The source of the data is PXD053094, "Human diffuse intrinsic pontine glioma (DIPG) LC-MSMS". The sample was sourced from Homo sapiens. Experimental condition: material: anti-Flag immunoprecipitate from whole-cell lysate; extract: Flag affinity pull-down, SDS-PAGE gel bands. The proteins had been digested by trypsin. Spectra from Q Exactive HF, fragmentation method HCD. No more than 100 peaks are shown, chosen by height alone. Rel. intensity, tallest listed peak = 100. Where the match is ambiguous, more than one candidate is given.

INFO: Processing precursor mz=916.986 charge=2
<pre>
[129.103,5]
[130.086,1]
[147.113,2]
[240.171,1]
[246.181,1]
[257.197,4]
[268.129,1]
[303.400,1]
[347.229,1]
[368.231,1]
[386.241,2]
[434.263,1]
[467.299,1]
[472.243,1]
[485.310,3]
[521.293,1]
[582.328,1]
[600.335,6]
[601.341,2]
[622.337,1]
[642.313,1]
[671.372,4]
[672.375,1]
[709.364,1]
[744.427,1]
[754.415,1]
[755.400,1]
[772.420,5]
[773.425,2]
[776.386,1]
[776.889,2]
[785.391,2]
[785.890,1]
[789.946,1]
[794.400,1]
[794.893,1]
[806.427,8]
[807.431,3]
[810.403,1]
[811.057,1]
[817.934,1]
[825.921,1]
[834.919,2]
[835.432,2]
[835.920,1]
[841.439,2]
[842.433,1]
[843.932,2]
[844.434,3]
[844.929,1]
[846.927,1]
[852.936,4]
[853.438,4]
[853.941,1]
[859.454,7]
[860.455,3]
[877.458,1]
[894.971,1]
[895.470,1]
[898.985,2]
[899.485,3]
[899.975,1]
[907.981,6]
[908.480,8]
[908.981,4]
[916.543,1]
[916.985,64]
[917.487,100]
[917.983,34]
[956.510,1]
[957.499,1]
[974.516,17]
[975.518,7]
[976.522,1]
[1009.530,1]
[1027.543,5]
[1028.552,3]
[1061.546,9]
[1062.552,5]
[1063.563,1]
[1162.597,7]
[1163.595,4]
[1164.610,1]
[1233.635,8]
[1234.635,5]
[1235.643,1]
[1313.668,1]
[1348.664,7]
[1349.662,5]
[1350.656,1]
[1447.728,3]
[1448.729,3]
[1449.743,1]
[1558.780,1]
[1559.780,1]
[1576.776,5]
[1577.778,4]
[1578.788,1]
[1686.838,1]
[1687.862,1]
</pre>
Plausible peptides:
1) KKEVDATSPAPSTSSTVK	near certain
Formula: C77H133N21O30
Theoretical neutral mass: 1831.9527 Da
Bond coverage: 16 of 17
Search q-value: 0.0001
From protein: Gamma-interferon-inducible protein 16 (IFI16, Q16666)
Position in protein: 99-116
Residues the ladder does not order: P11-S12
Peak annotations: y1 at 147.113; y2 at 246.181; y3 at 347.229; y4 at 434.263; y5 at 521.293; y6 at 622.337; y8 at 806.427; y9 at 877.458; y10 at 974.516; y11 at 1061.546; y12 at 1162.597; y13 at 1233.635; y14 at 1348.664; y15 at 1447.728; y16 at 1576.776; y17^2 at 852.936; b2 at 257.197; b3 at 386.241; b4 at 485.310; b5 at 600.335; b6 at 671.372; b7 at 772.420; b8 at 859.454; b9 at 956.510; b10 at 1027.543; b16^2 at 794.400; b17^2 at 843.932; y1-18 at 129.103; y1-17 at 130.086; y10-17 at 957.499; b2-17 at 240.171; b3-18 at 368.231; b4-18 at 467.299; b5-18 at 582.328; b7-18 at 754.415; b7-17 at 755.400; b8-18 at 841.439; b10-18 at 1009.530; b16-18^2 at 785.391; b17-18^2 at 834.919; a7 at 744.427; prec-18^2 at 907.981; prec-17^2 at 908.480; prec^2 at 916.985; internal KEVD at 472.243; b5+i at 601.341; b6+i at 672.375; b7+i at 773.425; b16-18^2+i at 785.890; y8+i at 807.431; b17^2+i at 844.434; b17^2+2i at 844.929; y17^2+i at 853.438; y17^2+2i at 853.941; b8+i at 860.455; prec-17^2+i at 908.981; prec^2+i at 917.487; prec^2+2i at 917.983; y10+i at 975.518; y10+2i at 976.522; b10+i at 1028.552; y11+i at 1062.552; y11+2i at 1063.563; y12+i at 1163.595; y13+i at 1234.635; y13+2i at 1235.643; y14+i at 1349.662; y14+2i at 1350.656; y15+i at 1448.729; y15+2i at 1449.743; y16+i at 1577.778; y16+2i at 1578.788